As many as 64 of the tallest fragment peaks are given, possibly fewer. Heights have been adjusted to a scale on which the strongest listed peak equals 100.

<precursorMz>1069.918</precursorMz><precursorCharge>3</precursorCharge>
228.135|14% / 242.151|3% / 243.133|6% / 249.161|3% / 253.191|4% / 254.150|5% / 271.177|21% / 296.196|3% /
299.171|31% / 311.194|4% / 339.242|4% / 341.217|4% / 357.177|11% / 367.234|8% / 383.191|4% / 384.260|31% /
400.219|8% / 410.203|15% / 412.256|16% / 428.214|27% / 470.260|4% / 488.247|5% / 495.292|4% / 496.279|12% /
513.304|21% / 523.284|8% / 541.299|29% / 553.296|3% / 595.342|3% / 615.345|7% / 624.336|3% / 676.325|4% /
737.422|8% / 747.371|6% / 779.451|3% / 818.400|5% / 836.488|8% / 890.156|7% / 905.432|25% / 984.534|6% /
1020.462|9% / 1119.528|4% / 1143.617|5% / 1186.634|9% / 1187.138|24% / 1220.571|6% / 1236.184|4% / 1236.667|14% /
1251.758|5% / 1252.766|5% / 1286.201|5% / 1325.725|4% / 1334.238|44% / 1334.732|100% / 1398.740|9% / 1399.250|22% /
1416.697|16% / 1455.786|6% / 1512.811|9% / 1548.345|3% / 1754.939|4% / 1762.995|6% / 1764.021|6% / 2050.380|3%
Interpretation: LAGGLEPVVSFAVGRPLKPVTVDSAATSPSER
Probability correct: 99%
Also possible: none in contention
Chemical formula: C142H235N39O45
Explained intensity: 72%
Backbone bonds with an ion: 17 of 31
Source protein: Uncharacterized protein (LtaPh_3510900, A0A640KU04)
Position in protein: 393-424
Taxon: Leishmania tarentolae
Order not fixed by the main ion series: L1-G3, P7-V8, S10-V13, G14-R15, P16-K18, P19-V20, T27-S28, P29-R32
Fragment assignments:
- y26++ 13C, 1334.732
- y26++, 1334.238
- b4, 299.171
- a5, 384.260
- b6, 541.299
- y9, 905.432
- y23++ 13C, 1187.138
- y27++ 13C, 1399.250
- a6, 513.304
- a4, 271.177
- y14, 1416.697
- b5, 412.256
- internal GGL, 228.135
- internal GGLE, 357.177
- y10, 1020.462
- y23++, 1186.634
- y27++, 1398.740
- b8, 737.422
- b9, 836.488
- b6-H2O, 523.284
- y12, 1220.571
- y19++, 984.534
- y7, 747.371
- y8, 818.400
- y4, 488.247
- internal PLK, 339.242
- y24++, 1236.184
- y11, 1119.528
- y26-NH3++, 1325.725
- y6, 676.325
- y17, 1754.939
- b3, 242.151
- internal PVV, 296.196

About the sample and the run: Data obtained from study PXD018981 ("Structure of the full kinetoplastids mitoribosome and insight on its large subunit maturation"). The study's record names Leishmania tarentolae and Trypanosoma cruzi cruzi. The peptides result from digestion with trypsin. How were the spectra acquired? On Q Exactive, using HCD.